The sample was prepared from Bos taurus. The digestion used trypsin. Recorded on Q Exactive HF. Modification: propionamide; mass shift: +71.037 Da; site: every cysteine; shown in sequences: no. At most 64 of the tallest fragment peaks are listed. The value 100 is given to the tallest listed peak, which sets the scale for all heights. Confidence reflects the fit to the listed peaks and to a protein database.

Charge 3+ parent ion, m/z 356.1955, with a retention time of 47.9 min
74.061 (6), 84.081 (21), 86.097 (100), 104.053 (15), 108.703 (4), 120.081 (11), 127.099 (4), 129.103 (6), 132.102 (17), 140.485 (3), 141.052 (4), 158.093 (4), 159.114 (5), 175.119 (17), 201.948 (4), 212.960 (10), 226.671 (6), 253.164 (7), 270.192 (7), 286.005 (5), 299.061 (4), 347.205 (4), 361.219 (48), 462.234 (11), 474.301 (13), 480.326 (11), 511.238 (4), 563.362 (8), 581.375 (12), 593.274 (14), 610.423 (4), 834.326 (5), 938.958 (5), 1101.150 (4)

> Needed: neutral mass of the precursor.
M = (m/z − 1.00728) × 3 = 1065.565 Da.

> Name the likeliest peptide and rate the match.
KAFDMISVR (0.99)

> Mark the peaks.
84.08 = Imm-K-17, 86.10 = Imm-L/I, 104.05 = Imm-M, 120.08 = Imm-F, 158.09 = y1-17, 175.12 = y1, 347.21 = b3, 361.22 = y3, 462.23 = b4, 474.30 = y4, 593.27 = b5

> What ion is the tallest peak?
The m/z 86.097 peak is Imm-L/I, meaning the immonium ion of leucine or isoleucine.

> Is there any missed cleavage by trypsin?
After K1; 1 in total.